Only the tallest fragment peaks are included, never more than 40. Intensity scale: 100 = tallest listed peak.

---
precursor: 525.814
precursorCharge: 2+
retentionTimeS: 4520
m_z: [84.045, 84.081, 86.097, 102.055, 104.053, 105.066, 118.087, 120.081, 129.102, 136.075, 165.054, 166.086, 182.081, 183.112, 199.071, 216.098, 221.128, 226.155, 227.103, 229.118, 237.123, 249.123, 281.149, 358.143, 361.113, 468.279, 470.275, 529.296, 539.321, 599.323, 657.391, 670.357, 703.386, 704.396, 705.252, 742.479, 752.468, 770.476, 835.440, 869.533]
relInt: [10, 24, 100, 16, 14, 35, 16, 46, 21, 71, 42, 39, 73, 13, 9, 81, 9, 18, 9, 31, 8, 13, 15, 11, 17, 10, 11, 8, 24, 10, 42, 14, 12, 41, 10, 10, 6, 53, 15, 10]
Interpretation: KIQSSLLVY
Match confidence: 90%
PTMs: none
Formula: C49H83N11O14
Theoretical neutral mass: 1049.6121 Da
Intensity explained: 40%
Cleavages seen: 3 of 8
Source protein: Peroxisomal carnitine O-octanoyltransferase (CROT, Q9UKG9)
Organism: Homo sapiens
Precursor neutral mass: 1049.613 Da
Order taken from the database: K1-L6
Marked peaks:
ion	m/z
y1	182.081
y2	281.149
b6	657.391
b7	770.476
b7-H2O	752.468
a7	742.479
imm. Q-NH3	84.045
imm. K-NH3	84.081
imm. L/I	86.097
imm. Y	136.075

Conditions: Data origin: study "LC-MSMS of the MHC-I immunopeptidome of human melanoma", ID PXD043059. Sample: Homo sapiens. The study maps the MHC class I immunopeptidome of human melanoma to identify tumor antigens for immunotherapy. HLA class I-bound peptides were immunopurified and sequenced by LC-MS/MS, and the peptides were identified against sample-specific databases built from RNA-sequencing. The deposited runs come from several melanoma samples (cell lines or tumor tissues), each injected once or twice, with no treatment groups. Sample details: extract: MHC class I immunoprecipitated peptides. The samples were not digested with a protease. Run on orbitrap.